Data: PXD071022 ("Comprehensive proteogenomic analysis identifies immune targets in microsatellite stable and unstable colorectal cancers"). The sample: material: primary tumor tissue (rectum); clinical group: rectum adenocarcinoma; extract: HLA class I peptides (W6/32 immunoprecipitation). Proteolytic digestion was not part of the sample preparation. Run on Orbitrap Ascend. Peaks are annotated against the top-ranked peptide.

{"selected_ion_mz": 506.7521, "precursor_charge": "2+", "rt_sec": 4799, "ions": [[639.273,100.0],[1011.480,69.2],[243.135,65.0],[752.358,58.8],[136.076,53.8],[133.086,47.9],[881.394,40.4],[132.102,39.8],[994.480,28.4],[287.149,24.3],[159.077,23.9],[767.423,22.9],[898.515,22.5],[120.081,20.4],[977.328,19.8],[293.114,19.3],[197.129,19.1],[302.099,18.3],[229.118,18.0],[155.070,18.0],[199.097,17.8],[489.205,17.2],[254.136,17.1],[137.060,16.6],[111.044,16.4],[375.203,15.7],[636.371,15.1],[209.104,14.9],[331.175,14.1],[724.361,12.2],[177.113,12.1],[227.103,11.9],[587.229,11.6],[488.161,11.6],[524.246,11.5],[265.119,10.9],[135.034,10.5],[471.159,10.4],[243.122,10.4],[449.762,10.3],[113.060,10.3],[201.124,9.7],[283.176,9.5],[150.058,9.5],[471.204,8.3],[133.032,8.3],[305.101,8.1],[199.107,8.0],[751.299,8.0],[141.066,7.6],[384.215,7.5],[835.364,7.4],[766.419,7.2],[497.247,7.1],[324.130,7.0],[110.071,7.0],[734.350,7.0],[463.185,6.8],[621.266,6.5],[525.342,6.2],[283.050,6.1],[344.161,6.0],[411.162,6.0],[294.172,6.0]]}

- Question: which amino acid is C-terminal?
  L/I, leucine or isoleucine.

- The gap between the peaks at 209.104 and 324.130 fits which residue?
  The gap amounts to 115.026; the matching residue is aspartate (D) at residue mass 115.027.

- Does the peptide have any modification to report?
  No modification to report.

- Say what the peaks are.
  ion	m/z
y1	132.102
b2	209.104
b3	324.130
b4	411.162
b5	524.246
b6	639.273
b7	752.358
b8	881.394
y2-H2O	243.135
b6-H2O	621.266
b7-H2O	734.350
a7	724.361
H immonium	110.071

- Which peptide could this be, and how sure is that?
    HADSIDLEL (very strong)

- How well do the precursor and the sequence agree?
  From the calculated m/z, 506.7509, an error of +2.3 ppm follows.

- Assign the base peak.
  The peak at m/z 639.273 comes from b6, that is, the first 6 residues (HADSID), charge 1+.